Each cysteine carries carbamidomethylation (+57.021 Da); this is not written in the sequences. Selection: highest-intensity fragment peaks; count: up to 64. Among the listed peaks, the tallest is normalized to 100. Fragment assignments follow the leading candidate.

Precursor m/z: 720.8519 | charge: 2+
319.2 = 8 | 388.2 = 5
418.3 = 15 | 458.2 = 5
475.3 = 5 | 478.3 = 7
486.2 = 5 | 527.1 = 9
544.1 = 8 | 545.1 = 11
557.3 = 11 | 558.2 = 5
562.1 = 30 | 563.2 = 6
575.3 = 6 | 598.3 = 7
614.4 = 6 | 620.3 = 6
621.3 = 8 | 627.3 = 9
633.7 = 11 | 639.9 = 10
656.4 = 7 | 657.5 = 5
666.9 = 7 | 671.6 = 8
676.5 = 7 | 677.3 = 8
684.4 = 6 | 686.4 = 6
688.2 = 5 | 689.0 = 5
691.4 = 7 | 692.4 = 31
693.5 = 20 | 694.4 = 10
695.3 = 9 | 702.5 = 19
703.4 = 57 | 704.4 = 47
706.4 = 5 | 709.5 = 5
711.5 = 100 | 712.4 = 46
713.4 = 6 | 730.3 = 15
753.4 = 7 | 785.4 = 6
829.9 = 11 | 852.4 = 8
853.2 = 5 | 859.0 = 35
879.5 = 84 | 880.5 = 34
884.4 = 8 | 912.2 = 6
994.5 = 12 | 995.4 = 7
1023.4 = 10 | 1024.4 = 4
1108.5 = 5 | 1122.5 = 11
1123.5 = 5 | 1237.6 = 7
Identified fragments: 319.2: y3, 418.3: y4, 614.4: y6, 711.5: y7, 879.5: y9, 994.5: y10, 1108.5: y11, 598.3: y12^2, 633.7: y13^2, 677.3: y14^2, 562.1: b6, 730.3: b8, 1023.4: b11, 1122.5: b12, 1237.6: b13, 544.1: b6-H2O, 545.1: b6-NH3, 563.2: b6 M+1, 880.5: y9 M+1, 1024.4: b11 M+1, 1123.5: b12 M+1
Candidate peptides:
1. SSASNDPAPPVVDGK: 99%
PTMs: none | Calculated monoisotopic mass: 1439.6892 Da | Mass error: +0.0 ppm | Matched intensity: 44% | Cleavages seen: 11 of 14 | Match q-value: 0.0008 | Neutral mass: 1439.689 Da | Order not shown by the fragments: P7-A8, P10-V11, G14-K15

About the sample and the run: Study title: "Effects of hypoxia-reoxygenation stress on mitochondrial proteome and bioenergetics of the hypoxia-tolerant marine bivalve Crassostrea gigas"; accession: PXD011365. Species of origin: Magallana gigas. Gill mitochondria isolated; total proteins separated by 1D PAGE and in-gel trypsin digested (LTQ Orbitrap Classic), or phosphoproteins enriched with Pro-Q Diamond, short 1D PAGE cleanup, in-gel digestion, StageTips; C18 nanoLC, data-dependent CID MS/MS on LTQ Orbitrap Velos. Sample details: material: gill mitochondria; extract: phosphoprotein-enriched mitochondrial proteins. The enzyme used for digestion was trypsin. Fragmented by CID. Expect fragment mass errors of up to 0.5 m/z.